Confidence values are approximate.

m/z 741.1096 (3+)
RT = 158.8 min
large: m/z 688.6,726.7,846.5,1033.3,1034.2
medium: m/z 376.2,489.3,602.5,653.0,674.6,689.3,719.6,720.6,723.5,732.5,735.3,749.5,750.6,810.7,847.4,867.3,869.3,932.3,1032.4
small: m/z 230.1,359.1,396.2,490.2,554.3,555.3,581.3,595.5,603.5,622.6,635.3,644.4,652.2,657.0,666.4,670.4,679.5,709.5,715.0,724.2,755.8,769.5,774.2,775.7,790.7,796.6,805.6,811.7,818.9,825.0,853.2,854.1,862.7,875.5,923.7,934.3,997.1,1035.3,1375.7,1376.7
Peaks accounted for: 376.2 y1 +K(tmt) | 489.3 y2 +I | 602.5 y3 +I | 749.5 y4 +F | 846.5 y5 +P | 875.5 y12 2+ | 932.3 y13 2+ +I | 359.1 b1 +(tmt)-E | 635.3 b3 +IY | 396.2 b4 2+ +R | 595.5 b8 2+ | 1375.7 b9 +W | 688.6 b9 2+ | 810.7 b11 2+ +PF | 867.3 b12 2+ +I | 732.5 y4-NH3 | 679.5 b9-H2O 2+ | 923.7 b13 2+ or y13-NH3 2+ | 735.3 precursor-H2O 3+ | 490.2 y2 13C | 603.5 y3 13C | 847.4 y5 13C
Peptide: (tmt)-EIYRPVTTWPFIIK(tmt)
Est. probability: 0.99
Modified residues: a TMT 6/10/11-plex tag on the N-terminus and a TMT 6/10/11-plex tag on K14
Chemical formula: C103[13C]8H171N21[15N]2O24
Mass error: -0.3 ppm
Intensity explained: 44%
Measured neutral mass: 2220.307 Da

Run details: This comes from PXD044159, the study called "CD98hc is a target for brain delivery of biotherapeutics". The origin of the sample is Homo sapiens. Digestion enzyme: trypsin. MS2 spectra: CID, acquired on Orbitrap Fusion. Fragment tolerance: 0.5 m/z.